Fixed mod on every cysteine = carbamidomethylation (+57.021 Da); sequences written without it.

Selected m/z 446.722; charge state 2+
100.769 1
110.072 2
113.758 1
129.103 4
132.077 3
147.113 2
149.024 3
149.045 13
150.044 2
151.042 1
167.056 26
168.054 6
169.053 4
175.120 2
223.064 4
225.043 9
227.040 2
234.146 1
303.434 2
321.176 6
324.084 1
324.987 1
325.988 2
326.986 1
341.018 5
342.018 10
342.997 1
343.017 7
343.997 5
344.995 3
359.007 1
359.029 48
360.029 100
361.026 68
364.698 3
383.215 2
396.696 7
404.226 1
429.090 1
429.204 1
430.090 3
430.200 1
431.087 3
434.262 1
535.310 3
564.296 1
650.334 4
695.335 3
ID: NQDTISSK
How sure: 90%
PTMs: none; Chemical formula: C35H61N11O16; Explained intensity: 5%; Backbone bonds with an ion: 6 of 7; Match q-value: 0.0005; Termini: one end was not made by the enzyme; Order taken from the database: N1-Q2
Fragment ions: 147.113 y1; 234.146 y2; 321.176 y3; 434.262 y4; 535.310 y5; 650.334 y6; 129.103 y1-H2O

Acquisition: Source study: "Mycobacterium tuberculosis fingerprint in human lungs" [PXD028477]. Species listed for the study: Homo sapiens and Mycobacterium tuberculosis H37Rv. Sample details: material: exhaled breath condensate; extract: total protein, trypsin digest. Digestion protease: trypsin. Run on Q Exactive HF-X.